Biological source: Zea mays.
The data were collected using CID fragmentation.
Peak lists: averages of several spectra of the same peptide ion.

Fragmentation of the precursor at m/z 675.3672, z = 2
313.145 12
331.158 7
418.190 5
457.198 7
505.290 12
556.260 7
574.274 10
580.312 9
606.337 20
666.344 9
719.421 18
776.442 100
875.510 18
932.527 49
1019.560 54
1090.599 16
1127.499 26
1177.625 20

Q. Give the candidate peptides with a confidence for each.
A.
  TASASGVGLTSTAVK [very strong]

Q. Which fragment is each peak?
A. b4-H2O at 313.145, b4 at 331.158, b5 at 418.190, b6-H2O at 457.198, y5 at 505.290, b7-H2O at 556.260, b7 at 574.274, y13-H2O++ at 580.312, y6 at 606.337, y7 at 719.421, y8 at 776.442, y9 at 875.510, y10 at 932.527, y11 at 1019.560, y12 at 1090.599, y13 at 1177.625

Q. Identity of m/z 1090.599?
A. The ion at m/z 1090.599 is y12, corresponding to the last 12 residues (ASGVGLTSTAVK), charge 1+.

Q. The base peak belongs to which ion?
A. m/z 776.442: y8, the last 8 residues (GLTSTAVK), charge 1+.